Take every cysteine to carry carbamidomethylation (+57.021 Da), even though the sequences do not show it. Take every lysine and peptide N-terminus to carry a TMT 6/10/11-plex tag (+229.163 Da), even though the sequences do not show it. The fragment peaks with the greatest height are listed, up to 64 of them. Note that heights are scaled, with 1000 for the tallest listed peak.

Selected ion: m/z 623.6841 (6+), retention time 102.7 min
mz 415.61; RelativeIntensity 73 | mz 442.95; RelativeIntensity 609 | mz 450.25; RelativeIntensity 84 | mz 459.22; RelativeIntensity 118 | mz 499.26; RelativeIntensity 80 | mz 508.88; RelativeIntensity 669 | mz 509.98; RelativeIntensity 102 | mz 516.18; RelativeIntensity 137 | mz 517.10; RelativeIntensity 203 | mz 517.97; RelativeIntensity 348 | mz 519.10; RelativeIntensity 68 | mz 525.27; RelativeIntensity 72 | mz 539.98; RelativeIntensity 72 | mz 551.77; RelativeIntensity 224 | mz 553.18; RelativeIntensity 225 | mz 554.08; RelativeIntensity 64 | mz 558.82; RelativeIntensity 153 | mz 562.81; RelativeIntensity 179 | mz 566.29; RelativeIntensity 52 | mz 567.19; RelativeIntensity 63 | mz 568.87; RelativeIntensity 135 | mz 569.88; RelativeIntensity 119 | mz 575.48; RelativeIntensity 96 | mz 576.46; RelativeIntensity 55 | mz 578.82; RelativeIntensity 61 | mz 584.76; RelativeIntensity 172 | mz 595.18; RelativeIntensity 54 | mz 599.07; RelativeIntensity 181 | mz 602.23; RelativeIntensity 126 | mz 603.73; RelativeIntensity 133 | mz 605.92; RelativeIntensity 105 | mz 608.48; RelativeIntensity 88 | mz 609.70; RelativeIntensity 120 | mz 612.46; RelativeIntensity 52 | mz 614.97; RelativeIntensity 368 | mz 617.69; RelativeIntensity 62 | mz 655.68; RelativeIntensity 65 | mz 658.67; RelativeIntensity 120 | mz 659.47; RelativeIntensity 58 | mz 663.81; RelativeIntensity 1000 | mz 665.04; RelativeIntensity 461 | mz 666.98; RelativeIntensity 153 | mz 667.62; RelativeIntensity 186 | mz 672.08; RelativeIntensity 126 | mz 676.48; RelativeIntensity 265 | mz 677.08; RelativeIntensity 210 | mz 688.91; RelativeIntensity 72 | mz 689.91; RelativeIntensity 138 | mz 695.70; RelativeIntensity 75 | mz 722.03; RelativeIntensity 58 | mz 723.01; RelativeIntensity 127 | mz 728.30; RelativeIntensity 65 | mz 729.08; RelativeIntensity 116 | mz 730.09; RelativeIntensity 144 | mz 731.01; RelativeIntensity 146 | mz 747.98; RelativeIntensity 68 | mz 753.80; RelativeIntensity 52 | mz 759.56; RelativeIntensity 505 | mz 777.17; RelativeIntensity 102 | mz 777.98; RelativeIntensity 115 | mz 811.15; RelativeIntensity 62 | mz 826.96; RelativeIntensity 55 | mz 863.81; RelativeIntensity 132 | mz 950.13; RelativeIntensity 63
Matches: {"ETWTTSVAEVQPSVLQVVNLPLVERPVCK": "85%"}
Formula: C162[13C]8H280N40[15N]2O49S; Mass error: -0.8 ppm; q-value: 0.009; Source protein: Prothrombin (F2, P00735); Protein positions: 512-540; Organism: Bos taurus; Order taken from the database: E1-V7, A8-Q11, P12-L20, P21-K29
Peak assignments: y9++ = 663.81; y18+++ = 759.56; b7++ = 517.97

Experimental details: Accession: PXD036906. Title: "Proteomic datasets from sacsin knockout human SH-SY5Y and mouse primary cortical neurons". Sample source (organism): Mus musculus. The study asks how loss of sacsin, the protein mutated in the inherited cerebellar ataxia ARSACS, causes cellular deficits. Sacsin knockout and wild type human SH-SY5Y cells and mouse primary cortical neurons were profiled by proteome, phosphoproteome, kinome and surfaceome analyses. The single run here is a TMT-multiplexed primary neuron proteome search result that combines both genotypes. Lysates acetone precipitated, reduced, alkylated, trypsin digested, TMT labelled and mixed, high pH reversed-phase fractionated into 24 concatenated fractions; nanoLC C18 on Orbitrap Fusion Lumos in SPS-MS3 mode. Proteins were subjected to digestion with trypsin. Fragmented using CID. Low-resolution MS/MS; allow 0.5 m/z on fragment masses.